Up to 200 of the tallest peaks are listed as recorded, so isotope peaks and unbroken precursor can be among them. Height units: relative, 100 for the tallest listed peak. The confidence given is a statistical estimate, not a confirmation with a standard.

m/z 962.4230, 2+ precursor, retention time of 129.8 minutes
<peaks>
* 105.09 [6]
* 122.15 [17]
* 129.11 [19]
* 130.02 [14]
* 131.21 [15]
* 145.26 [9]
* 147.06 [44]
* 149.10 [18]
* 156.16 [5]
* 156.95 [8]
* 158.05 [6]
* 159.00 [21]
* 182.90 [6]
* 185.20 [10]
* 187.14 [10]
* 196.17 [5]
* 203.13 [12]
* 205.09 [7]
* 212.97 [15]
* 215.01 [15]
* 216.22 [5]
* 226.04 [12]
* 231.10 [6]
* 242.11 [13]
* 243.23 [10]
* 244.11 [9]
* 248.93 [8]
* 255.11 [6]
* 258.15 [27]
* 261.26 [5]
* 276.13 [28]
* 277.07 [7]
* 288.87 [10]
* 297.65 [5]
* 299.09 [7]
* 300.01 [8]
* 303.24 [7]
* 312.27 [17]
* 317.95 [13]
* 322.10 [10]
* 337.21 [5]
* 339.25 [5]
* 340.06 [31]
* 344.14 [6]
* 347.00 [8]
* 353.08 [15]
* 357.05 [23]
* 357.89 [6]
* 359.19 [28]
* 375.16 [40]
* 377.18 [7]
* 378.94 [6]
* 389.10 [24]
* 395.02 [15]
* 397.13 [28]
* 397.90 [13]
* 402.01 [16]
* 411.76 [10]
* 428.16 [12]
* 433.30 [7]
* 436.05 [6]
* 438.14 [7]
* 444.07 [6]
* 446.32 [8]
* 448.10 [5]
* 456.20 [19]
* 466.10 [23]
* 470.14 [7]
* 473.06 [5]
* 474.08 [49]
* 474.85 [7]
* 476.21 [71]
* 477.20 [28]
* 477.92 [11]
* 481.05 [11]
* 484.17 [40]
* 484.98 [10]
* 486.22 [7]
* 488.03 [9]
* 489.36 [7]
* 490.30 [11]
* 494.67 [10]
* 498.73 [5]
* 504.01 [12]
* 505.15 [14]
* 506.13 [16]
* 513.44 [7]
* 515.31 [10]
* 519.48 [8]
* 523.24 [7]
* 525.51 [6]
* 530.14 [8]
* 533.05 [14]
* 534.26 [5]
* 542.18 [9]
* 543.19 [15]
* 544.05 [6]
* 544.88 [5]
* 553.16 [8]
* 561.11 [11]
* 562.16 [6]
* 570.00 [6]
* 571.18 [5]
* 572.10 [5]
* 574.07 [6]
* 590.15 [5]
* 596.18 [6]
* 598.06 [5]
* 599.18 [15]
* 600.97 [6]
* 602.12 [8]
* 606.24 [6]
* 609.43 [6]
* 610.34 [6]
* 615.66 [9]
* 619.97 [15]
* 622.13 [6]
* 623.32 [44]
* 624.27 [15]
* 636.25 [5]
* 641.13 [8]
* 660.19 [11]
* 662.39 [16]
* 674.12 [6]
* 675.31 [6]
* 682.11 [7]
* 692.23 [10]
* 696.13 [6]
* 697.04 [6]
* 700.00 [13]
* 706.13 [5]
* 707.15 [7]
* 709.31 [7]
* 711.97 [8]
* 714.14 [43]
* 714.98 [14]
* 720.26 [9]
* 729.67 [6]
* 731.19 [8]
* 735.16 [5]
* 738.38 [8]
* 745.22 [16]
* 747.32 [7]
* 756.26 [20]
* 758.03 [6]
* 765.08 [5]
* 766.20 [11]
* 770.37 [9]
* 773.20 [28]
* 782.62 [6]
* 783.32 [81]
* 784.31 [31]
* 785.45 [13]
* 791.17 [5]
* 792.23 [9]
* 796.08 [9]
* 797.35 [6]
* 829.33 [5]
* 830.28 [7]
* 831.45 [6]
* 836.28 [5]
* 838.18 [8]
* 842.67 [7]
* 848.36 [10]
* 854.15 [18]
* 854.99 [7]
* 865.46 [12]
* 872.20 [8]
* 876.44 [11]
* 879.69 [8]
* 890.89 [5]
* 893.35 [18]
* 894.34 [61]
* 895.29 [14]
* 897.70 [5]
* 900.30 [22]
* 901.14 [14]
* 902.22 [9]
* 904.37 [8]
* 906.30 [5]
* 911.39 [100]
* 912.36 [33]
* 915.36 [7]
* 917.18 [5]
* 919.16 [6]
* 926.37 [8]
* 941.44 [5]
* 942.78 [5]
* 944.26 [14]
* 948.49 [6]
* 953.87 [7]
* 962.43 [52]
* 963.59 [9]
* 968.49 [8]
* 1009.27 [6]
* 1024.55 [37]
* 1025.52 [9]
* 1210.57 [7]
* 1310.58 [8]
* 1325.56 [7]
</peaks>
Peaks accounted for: 147.06 y1, 276.13 y2, 389.10 y3, 476.21 y4, 623.32 y5, 783.32 y6, 911.39 y7, 1024.55 y8, 1210.57 y9, 1325.56 y10, 340.06 b3, 397.13 b4, 484.17 b5, 599.18 b6, 714.14 b7, 900.30 b8, 129.11 y1-H2O, 258.15 y2-H2O, 893.35 y7-H2O, 894.34 y7-NH3, 322.10 b3-H2O, 466.10 b5-H2O, 696.13 b7-H2O, 212.97 a2, 456.20 a5, 159.00 immonium W, 477.20 y4+i, 484.98 b5+i, 624.27 y5+i, 714.98 b7+i, 784.31 y6+i, 895.29 y7-NH3+i, 901.14 b8+i, 912.36 y7+i, 1025.52 y8+i
Candidate: (pyro)-QEVGSDDWIQC(cam)FSIEK
Assignment confidence: 99%
Molecular formula: C84H122N20O30S | Calculated mass: 1922.8356 Da | Mass error: -2.2 ppm | Matched intensity: 39% | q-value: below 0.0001 | From protein: Obscurin-like protein 1 (Obsl1, D3YYU8) | Residues: 556-571 | Species: Mus musculus | Measured neutral mass: 1922.831 Da | Stretches of unproven order: Q1-V3

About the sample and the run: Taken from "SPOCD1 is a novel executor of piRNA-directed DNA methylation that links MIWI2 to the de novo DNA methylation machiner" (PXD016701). This sample is of Mus musculus origin. The study asks how the piRNA-guided protein MIWI2 directs de novo DNA methylation of young transposable elements in male foetal germ cells. Anti-HA affinity purifications from foetal testes of mice carrying HA-tagged SPOCD1 were compared with the same purification from wild-type testes to find SPOCD1-associated proteins, with lysates treated with benzonase. The sample: material: foetal testis; time: embryonic day 16.5; genotype: wild type; treatment: benzonase; extract: anti-HA immunoprecipitation. The enzyme used for digestion was trypsin. Tandem mass spectra were obtained on Orbitrap Fusion Lumos by means of HCD fragmentation. The fragment scans are low resolution (about ±0.5 m/z).